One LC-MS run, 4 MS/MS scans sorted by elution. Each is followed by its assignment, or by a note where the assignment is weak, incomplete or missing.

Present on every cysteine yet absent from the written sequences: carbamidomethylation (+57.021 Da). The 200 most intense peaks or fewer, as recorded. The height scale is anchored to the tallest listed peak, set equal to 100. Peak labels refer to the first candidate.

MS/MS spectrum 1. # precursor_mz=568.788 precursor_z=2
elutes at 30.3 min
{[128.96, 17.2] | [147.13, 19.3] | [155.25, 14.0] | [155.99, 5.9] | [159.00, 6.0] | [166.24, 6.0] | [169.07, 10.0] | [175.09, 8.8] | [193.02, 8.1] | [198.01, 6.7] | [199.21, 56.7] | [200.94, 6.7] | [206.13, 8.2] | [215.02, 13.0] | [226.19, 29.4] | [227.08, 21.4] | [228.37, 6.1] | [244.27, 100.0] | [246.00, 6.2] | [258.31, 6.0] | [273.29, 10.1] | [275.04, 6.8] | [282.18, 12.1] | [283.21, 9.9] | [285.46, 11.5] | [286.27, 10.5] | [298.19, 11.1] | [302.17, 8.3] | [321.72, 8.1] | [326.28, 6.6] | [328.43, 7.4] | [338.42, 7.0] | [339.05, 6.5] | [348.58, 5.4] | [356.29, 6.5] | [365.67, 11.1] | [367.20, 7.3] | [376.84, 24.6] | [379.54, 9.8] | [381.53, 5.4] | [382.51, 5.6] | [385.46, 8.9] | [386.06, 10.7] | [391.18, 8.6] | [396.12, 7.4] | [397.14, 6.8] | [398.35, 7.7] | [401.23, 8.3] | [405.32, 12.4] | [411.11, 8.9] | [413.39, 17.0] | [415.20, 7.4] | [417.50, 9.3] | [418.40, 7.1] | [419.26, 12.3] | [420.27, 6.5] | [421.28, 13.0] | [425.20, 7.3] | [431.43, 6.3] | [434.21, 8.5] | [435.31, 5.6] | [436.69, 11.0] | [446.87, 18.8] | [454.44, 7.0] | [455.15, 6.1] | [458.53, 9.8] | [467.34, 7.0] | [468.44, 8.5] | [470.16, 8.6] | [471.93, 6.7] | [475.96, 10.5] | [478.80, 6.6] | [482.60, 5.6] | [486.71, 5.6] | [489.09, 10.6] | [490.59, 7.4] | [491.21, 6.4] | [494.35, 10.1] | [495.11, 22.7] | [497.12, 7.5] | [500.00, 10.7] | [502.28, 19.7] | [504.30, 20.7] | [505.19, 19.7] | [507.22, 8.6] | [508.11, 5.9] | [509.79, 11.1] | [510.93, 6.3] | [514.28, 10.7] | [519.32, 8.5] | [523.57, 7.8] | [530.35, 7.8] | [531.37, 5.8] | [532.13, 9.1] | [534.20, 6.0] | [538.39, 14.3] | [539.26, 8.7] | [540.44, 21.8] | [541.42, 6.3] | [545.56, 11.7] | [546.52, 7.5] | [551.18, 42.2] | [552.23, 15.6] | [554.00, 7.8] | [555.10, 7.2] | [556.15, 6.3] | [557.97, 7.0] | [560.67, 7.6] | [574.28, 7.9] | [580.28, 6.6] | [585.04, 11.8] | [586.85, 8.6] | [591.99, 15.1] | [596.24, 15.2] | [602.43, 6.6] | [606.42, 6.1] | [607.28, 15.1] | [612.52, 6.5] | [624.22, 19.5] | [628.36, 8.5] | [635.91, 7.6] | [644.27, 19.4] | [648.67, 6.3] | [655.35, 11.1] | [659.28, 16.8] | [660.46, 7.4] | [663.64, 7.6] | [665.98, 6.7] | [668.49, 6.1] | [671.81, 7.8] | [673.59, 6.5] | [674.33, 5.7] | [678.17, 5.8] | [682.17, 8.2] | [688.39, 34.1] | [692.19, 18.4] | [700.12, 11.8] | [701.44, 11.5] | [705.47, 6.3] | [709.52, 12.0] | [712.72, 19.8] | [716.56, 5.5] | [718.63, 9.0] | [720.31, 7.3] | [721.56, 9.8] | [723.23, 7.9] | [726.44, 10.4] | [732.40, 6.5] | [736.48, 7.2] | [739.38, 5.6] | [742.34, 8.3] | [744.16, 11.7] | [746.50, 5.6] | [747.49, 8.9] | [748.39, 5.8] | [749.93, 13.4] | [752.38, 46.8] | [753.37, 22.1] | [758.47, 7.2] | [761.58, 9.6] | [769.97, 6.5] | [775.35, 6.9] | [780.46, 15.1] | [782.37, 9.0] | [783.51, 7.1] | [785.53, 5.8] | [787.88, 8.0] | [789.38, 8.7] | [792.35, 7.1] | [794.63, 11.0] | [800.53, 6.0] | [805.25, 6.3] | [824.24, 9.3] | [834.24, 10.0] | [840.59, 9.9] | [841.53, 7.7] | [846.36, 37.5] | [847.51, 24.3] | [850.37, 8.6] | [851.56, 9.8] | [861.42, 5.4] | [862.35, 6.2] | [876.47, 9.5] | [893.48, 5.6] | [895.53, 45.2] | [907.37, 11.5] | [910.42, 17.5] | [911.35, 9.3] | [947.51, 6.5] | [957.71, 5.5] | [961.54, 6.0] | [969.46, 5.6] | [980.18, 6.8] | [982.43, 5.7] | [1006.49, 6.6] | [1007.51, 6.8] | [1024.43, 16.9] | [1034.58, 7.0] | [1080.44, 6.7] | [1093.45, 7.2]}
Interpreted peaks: no ion series assigned
Peptide matches: none found
Observed mass: 1135.561 Da

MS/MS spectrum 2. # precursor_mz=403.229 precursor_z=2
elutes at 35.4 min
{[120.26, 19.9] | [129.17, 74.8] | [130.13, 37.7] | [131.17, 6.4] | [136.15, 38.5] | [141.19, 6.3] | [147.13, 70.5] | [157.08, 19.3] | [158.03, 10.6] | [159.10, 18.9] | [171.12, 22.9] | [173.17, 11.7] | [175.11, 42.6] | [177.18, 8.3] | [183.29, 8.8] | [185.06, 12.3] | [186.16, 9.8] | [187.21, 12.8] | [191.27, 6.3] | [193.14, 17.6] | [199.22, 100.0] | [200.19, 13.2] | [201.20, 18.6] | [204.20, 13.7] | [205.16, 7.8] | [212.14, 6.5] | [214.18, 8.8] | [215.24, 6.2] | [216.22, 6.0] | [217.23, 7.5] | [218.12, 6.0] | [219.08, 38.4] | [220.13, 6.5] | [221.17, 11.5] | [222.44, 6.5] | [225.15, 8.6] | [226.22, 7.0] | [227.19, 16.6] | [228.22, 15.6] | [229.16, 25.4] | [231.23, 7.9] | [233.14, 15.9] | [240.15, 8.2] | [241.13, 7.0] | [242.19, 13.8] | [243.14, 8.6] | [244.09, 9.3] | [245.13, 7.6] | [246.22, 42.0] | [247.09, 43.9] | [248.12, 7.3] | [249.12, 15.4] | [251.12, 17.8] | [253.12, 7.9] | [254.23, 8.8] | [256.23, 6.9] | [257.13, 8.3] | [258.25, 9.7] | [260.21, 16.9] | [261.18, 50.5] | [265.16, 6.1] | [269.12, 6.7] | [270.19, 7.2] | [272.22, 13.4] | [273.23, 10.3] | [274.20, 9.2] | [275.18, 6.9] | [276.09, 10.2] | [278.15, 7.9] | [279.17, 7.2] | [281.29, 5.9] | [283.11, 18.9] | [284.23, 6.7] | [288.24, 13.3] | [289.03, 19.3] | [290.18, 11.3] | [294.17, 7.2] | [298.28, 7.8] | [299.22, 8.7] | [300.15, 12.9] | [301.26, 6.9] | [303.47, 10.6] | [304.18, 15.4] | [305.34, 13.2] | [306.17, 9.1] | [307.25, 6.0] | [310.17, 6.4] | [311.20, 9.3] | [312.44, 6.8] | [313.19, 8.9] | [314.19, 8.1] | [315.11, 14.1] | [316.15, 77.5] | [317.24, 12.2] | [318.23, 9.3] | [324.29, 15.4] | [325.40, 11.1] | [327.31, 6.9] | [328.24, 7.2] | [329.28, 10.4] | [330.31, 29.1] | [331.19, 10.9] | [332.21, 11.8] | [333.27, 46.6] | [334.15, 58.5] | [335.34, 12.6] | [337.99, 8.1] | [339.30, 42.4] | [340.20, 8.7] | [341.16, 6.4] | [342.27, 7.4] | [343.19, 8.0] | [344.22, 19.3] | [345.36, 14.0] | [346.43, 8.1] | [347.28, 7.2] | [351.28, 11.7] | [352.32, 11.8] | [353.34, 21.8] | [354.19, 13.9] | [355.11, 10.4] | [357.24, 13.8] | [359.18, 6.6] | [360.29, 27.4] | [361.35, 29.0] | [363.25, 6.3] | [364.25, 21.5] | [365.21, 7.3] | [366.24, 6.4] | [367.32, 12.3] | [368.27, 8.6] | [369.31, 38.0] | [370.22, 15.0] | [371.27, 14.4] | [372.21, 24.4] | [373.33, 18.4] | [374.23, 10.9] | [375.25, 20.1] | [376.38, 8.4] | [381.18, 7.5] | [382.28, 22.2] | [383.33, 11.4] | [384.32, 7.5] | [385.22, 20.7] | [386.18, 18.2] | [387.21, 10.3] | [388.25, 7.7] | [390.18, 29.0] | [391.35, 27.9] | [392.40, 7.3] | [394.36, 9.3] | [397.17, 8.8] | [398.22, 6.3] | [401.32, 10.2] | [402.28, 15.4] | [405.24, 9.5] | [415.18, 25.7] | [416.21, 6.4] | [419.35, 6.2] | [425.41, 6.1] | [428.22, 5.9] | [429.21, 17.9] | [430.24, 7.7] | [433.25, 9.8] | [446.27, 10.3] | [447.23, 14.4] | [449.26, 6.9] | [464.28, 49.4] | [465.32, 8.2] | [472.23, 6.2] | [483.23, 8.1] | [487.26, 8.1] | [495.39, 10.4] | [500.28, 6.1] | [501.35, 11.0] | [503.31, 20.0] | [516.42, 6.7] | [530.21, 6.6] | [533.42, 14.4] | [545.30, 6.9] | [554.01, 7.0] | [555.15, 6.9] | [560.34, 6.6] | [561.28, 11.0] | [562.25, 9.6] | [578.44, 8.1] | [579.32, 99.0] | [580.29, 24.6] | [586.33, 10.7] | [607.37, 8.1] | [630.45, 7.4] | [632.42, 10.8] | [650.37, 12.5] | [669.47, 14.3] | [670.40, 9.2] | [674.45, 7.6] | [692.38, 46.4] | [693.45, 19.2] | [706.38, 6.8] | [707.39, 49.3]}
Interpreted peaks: no ion series assigned
Peptide matches: not identified
Observed mass: 804.443 Da

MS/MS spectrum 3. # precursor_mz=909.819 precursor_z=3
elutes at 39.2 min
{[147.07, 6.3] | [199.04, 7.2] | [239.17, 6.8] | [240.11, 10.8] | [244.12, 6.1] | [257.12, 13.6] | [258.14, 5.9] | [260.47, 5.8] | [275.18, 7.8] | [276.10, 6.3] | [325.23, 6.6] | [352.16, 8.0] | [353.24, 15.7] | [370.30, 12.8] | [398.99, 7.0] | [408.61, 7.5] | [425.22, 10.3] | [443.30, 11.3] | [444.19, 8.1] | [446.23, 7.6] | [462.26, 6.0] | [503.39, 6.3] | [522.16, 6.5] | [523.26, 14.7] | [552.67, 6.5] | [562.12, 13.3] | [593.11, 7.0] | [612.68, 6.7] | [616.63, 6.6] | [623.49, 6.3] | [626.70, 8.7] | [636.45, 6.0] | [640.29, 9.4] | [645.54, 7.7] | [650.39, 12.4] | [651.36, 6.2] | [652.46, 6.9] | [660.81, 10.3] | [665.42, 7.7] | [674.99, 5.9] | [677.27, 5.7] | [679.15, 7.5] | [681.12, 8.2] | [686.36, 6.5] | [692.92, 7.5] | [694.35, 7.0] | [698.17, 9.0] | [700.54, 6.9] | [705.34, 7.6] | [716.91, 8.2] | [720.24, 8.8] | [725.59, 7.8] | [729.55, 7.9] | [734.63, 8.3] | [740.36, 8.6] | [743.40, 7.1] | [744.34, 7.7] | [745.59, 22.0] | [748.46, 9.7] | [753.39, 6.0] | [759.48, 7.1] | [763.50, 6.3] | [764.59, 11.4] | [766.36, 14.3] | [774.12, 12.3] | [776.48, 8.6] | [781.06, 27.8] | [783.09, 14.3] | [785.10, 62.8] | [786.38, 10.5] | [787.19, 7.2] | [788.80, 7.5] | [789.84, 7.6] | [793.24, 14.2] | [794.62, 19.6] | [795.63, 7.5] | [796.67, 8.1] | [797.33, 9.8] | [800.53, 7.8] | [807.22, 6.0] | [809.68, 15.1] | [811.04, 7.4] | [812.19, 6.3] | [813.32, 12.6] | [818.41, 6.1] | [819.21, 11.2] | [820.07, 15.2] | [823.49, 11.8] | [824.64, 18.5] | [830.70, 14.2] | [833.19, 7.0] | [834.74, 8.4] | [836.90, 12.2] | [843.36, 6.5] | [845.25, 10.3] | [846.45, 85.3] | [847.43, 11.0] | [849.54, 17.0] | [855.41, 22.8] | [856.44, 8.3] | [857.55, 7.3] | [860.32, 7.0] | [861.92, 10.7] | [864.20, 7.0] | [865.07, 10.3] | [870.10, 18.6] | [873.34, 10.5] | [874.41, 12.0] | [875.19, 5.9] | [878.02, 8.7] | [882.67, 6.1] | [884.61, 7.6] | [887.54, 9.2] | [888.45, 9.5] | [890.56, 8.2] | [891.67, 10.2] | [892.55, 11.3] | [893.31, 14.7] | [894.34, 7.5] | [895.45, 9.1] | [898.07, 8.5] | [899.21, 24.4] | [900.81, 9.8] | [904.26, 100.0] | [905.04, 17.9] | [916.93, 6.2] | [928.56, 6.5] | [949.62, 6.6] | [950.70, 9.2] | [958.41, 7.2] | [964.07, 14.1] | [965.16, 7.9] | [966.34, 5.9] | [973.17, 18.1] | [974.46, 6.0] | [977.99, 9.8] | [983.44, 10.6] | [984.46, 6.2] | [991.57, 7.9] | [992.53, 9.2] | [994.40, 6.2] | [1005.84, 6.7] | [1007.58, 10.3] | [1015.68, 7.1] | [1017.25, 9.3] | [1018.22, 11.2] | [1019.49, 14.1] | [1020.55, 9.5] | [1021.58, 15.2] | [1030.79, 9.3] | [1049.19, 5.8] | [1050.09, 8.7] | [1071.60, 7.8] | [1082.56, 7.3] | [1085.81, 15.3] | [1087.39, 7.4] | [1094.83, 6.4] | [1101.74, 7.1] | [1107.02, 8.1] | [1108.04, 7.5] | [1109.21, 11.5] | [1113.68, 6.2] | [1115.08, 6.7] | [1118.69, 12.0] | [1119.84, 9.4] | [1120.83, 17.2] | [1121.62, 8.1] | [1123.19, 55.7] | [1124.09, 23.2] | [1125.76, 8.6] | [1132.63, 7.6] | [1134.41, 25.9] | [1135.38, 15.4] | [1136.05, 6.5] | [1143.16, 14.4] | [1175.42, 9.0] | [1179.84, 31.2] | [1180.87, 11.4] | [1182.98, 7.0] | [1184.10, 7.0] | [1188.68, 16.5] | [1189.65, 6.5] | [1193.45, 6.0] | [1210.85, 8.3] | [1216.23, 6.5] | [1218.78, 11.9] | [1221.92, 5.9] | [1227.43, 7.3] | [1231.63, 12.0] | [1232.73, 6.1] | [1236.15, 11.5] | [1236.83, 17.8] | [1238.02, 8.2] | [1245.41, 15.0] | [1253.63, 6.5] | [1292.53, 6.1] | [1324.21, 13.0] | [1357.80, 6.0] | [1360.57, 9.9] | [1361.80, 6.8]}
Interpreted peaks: y_1 147.07 | y_2 275.18 | y_4 443.30 | y_6 677.27 | y_8 890.56 | y_9 1019.49 | y_10 1118.69 | y_11 1231.63 | y_12 2+ 681.12 | y_17 2+ 973.17 | y_18 2+ 1030.79 | y_20 2+ 1123.19 | y_21 2+ 1179.84 | y_22 2+ 1236.15 | b_3 370.30 | b_20 2+ 1143.16 | y_4-H2O 425.22 | b_2-NH3 240.11 | b_3-H2O 352.16 | b_5-NH3 523.26 | b_6-H2O 650.39 | b_7-NH3 766.36 | b_9-NH3 1007.58 | b_2 or y_2-H2O 257.12 | b_15-H2O 2+ or b_15-NH3 2+ 846.45 | prec-H2O 3+ 904.26 | y_9 iso1 1020.55 | y_10 iso1 1119.84 | y_11 iso1 1232.73
Peptide matches:
1. QQLLGQDKIDEVELVEGRPHPAQK (firm)
Formula: C118H195N35O39; Intensity explained: 24%; Bond coverage: 14 of 23; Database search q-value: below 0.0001; Observed mass: 2726.435 Da

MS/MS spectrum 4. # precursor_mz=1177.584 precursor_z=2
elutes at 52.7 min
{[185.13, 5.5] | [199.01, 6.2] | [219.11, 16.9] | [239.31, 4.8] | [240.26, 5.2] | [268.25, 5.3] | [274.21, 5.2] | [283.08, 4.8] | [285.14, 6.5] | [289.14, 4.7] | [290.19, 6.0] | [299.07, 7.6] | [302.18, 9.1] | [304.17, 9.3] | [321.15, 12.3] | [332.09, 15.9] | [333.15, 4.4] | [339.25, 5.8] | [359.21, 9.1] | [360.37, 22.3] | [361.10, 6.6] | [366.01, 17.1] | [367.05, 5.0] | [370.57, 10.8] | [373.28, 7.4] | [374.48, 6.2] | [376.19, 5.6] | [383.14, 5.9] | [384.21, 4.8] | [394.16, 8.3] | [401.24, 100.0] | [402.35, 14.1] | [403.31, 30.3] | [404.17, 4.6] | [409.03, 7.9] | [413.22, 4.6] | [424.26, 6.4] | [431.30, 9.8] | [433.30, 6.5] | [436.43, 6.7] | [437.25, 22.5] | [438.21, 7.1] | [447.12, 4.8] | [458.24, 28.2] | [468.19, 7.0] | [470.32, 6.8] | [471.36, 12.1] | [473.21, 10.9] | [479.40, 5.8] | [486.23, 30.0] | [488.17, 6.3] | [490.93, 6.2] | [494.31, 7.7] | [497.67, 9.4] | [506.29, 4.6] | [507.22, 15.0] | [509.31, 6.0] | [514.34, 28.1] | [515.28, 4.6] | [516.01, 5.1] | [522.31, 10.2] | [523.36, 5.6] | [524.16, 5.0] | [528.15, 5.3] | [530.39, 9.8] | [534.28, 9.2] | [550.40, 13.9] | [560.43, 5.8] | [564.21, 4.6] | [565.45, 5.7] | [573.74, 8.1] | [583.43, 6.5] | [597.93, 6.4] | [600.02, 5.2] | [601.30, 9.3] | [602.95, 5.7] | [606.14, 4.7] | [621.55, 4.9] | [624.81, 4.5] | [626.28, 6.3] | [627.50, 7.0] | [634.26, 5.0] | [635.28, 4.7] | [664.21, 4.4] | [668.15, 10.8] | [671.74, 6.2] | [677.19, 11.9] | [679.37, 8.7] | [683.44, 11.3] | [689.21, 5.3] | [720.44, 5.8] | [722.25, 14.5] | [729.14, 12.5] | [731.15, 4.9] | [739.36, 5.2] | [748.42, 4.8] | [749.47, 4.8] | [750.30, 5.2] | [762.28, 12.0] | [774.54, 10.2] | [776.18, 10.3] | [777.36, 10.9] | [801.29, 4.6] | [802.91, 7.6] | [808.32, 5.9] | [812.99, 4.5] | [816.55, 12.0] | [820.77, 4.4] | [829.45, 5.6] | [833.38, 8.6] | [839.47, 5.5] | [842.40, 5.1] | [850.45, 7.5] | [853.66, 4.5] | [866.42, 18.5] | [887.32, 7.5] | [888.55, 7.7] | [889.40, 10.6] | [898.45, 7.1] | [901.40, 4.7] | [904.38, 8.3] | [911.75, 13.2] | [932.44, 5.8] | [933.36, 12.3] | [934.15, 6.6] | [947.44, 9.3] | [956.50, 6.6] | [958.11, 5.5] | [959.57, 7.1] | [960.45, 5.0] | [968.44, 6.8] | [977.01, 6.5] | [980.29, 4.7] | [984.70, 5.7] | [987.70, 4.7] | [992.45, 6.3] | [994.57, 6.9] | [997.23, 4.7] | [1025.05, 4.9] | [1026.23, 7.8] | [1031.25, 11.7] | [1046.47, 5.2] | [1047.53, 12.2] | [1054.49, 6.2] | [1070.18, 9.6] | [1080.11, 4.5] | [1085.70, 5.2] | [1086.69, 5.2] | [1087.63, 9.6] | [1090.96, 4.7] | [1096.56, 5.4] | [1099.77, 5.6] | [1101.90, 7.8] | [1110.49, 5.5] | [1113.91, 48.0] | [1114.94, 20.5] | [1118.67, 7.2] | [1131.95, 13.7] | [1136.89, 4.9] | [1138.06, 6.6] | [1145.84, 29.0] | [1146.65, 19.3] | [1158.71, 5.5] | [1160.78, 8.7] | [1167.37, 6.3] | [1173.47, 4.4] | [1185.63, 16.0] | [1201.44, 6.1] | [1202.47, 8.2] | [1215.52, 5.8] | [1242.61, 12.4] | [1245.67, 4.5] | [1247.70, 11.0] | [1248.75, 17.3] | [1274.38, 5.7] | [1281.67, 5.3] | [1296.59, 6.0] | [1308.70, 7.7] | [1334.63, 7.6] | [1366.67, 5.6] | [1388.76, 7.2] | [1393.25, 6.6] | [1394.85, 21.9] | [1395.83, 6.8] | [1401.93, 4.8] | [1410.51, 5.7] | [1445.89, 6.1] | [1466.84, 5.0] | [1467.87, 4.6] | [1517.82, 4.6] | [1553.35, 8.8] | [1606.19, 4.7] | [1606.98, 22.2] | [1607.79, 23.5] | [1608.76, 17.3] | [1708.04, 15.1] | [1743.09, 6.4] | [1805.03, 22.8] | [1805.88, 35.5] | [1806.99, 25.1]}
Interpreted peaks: y_3 401.24 | y_4 514.34 | y_5 627.50 | y_6 774.54 | y_8 1047.53 | y_9 1160.78 | y_10 1247.70 | y_11 1394.85 | y_13 1606.98 | y_14 1708.04 | y_15 1805.03 | b_2 185.13 | b_3 332.09 | b_4 403.31 | b_5 550.40 | b_7 748.42 | a_5 522.31 | a_7 720.44 | a_9 932.44 | y_2 or a_3 304.17 | y_3 iso1 402.35 | b_4 iso1 404.17 | y_4 iso1 515.28 | y_11 iso1 1395.83 | y_13 iso1 1607.79
Peptide matches:
1. ALM[+15.9949]AM[+15.9949]PTPDFSLCLFLIPER (firm)
Formula: C106H168N24O30S3; Intensity explained: 22%; Bond coverage: 14 of 19; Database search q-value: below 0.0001; Observed mass: 2353.153 Da

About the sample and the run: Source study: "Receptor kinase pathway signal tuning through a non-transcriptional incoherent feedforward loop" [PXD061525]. The biological source of the sample is Arabidopsis thaliana. Experimental condition: treatment: CLE45 peptide; material: roots; dose: 20 nM; time: 3 h treatment; extract: anti-GFP immunoprecipitate, gel lane 15-250 kDa. Protein digestion was performed with trypsin. The experiment used Orbitrap Fusion as its mass spectrometer. Fragment tolerance: 0.5 m/z.